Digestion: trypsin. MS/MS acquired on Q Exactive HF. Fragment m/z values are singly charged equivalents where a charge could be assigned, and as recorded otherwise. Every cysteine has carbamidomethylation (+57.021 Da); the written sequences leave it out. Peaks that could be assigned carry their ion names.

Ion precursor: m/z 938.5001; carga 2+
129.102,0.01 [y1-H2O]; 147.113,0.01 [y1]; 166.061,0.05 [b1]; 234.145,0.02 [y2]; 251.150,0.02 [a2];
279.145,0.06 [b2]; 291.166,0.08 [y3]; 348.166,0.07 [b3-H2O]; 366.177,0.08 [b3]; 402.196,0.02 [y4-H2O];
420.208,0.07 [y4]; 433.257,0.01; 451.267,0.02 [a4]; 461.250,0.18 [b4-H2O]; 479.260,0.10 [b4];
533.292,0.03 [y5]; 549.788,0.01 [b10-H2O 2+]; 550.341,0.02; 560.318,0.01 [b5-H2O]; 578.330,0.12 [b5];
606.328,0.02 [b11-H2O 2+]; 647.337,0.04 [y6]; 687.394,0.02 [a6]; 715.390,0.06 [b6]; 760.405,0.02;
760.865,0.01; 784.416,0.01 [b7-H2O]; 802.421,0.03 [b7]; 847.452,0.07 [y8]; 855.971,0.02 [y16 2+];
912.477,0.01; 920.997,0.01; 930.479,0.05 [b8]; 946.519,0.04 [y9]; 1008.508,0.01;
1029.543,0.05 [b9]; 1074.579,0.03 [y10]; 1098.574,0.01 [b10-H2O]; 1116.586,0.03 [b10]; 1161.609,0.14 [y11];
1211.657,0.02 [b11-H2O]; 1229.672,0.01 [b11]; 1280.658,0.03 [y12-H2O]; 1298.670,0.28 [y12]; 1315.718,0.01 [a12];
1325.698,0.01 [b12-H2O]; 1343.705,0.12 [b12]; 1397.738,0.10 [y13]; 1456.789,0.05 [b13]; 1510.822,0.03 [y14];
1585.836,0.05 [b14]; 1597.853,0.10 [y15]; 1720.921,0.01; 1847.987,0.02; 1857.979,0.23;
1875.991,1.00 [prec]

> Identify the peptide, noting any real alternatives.
[Formyl]-HISLVHSQVSLNIEGSK (strong)

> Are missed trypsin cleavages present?
There are none.

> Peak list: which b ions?
b1, b2, b3, b4, b5, b6, b7, b8, b9, b10, b11, b12, b13 and b14.